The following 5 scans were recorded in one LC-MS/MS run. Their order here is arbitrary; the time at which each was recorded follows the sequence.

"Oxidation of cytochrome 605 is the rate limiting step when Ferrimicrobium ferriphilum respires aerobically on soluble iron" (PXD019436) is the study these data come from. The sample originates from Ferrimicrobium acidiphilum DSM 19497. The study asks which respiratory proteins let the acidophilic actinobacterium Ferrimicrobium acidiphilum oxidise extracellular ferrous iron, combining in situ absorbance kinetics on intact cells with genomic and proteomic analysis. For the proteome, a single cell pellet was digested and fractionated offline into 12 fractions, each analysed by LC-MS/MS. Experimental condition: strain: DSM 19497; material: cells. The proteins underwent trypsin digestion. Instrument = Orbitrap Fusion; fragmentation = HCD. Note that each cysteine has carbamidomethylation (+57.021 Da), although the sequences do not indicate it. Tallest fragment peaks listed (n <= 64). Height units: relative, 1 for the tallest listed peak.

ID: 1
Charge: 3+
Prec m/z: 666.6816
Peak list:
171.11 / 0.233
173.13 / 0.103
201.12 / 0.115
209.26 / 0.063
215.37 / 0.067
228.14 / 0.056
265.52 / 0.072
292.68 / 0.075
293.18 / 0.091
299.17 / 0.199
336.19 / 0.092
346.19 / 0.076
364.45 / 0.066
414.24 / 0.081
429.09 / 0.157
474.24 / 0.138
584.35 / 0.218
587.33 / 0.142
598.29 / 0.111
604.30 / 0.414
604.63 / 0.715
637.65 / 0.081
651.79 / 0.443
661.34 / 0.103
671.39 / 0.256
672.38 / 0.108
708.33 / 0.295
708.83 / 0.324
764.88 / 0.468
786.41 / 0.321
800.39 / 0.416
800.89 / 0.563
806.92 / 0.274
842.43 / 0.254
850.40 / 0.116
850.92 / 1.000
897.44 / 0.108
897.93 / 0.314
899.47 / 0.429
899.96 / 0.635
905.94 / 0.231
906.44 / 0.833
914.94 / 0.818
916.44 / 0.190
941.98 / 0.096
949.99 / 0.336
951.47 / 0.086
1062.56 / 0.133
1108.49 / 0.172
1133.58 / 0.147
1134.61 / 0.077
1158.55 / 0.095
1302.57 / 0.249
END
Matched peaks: 173.13 = a2, 201.12 = b2, 292.68 = y5^2+, 336.19 = y6^2+, 584.35 = y5, 671.39 = y6, 786.41 = y7, 806.92 = y14^2+, 842.43 = y15^2+, 899.47 = y16^2+, 949.99 = y17^2+, 1062.56 = y9, 1133.58 = y10
Peptide call: VTNASYTKAYLDSPQAIR
How sure: 99%
tR = 26.4 min

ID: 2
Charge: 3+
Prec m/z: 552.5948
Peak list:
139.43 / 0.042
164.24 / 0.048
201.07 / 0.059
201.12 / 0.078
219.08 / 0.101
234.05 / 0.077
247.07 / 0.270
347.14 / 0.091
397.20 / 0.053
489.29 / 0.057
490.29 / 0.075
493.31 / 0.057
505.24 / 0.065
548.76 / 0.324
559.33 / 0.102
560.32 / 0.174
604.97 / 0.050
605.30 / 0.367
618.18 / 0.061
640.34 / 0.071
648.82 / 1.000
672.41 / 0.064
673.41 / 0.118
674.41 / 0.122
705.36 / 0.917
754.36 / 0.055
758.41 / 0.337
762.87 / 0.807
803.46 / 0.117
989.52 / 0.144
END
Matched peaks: 201.12 = LS internal, 219.08 = a2, 247.07 = b2, 397.20 = y6^2+, 505.24 = y8^2+, 548.76 = y9^2+, 605.30 = y10^2+, 648.82 = y11^2+, 705.36 = y12^2+, 754.36 = y13-NH3^2+, 762.87 = y13^2+
Peptide call: MDLSLSSEAEDFRR
How sure: 99%
tR = 31.5 min

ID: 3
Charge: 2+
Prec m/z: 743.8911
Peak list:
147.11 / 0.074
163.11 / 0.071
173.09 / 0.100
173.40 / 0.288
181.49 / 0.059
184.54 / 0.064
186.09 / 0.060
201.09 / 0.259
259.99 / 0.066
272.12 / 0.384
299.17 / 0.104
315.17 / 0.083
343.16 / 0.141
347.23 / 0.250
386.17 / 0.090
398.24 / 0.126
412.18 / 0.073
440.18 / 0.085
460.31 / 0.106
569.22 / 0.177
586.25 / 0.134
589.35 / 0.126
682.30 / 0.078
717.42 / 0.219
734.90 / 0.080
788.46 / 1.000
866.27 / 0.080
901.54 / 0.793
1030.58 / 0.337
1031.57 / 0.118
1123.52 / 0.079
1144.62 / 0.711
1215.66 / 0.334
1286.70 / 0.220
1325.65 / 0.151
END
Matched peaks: 147.11 = y1, 173.09 = a2, 186.09 = AN internal, 201.09 = b2, 272.12 = b3, 315.17 = a4, 343.16 = b4, 347.23 = y3, 440.18 = b5-NH3, 460.31 = y4, 569.22 = b6-NH3, 586.25 = b6, 589.35 = y5, 682.30 = b7-NH3, 717.42 = y6, 788.46 = y7, 901.54 = y8, 1030.58 = y9, 1123.52 = b11-NH3, 1144.62 = y10, 1215.66 = y11, 1286.70 = y12
Peptide call: AEAANEIAQEISLK
How sure: 99%
tR = 33.2 min

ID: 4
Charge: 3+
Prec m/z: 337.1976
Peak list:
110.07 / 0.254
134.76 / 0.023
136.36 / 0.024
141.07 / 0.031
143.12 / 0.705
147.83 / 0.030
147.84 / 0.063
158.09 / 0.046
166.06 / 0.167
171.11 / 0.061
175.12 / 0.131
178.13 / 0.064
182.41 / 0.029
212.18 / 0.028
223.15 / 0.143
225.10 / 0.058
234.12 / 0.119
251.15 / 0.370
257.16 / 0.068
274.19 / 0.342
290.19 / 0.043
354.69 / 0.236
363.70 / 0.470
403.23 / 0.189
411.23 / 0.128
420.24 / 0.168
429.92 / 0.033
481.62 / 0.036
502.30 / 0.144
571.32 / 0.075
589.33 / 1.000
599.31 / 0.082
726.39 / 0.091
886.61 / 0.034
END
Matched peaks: 110.07 = Imm-H, 143.12 = a2, 158.09 = y1-NH3, 171.11 = b2, 175.12 = y1, 223.15 = LH-CO internal, 225.10 = HS internal, 251.15 = LH internal, 257.16 = y2-NH3, 274.19 = y2, 354.69 = y6-H2O^2+, 363.70 = y6^2+, 403.23 = y3, 411.23 = y7-H2O^2+, 420.24 = y7^2+, 502.30 = y4, 571.32 = y5-H2O, 589.33 = y5, 726.39 = y6
Peptide call: GLLHSVEVR
How sure: 99%
tR = 23.6 min

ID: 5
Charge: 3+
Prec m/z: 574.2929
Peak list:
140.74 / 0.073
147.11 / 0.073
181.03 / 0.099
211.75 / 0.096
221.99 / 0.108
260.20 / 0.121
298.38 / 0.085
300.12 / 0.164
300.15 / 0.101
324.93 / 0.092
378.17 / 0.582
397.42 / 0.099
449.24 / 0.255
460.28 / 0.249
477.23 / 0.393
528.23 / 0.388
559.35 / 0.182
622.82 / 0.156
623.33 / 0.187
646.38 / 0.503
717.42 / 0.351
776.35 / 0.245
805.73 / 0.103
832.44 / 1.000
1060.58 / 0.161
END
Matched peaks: 147.11 = y1, 260.20 = y2, 300.12 = PSD internal, 378.17 = b3, 449.24 = a4, 460.28 = y4, 477.23 = b4, 528.23 = PSDID internal, 559.35 = y5, 622.82 = y12^2+, 646.38 = y6, 717.42 = y7, 776.35 = b7, 832.44 = y8
Peptide call: VYDVPSDIDASVAELK
How sure: 99%
tR = 36.3 min